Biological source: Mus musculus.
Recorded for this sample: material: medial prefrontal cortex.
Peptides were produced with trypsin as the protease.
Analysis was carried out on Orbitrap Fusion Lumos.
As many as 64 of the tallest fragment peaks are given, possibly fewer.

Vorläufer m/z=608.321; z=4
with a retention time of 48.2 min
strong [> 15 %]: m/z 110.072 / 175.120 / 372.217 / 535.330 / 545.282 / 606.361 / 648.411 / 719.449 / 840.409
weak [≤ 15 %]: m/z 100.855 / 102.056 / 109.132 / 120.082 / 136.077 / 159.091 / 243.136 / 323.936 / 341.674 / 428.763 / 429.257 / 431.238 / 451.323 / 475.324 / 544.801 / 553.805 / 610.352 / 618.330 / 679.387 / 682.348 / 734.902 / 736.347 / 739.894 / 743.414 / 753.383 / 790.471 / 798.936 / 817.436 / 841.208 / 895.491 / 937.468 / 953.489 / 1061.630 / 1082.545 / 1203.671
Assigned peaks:
ion	m/z
y1 +R	175.120
y4 +AAN	431.238
y5 +N	545.282
y6 +H	682.348
y6^2	341.674
y7 +A	753.383
y8 +S	840.409
y9 +L	953.489
y10 +E	1082.545
b2 +(+304.21)-GL	475.324
b3 +M	606.361
b4 +H	743.414
b4^2	372.217
b5^2 +L	428.763
b7^2 +YS	553.805
b8^2 +E	618.330
y7-NH3	736.347
b7-H2O^2	544.801
int(EL)	243.136
Imm-E	102.056
Imm-H	110.072
Imm-Y	136.077
Peptide call: (+304.21)-GLMHLYSELELSAHNAANR
Estimated confidence: confident
PTMs: a TMTpro tag on the N-terminus; Molecular formula: C99[13C]7H169N29[15N]2O32S; Monoisotopic mass: 2429.2446 Da; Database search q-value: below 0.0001; Protein: Amyloid beta precursor protein binding family B member 1 (Apbb1, Q9QXJ1); Species: Mus musculus; Observed mass: 2429.255 Da; Stretches of unproven order: G1-L2, Y6-S7, A16-N18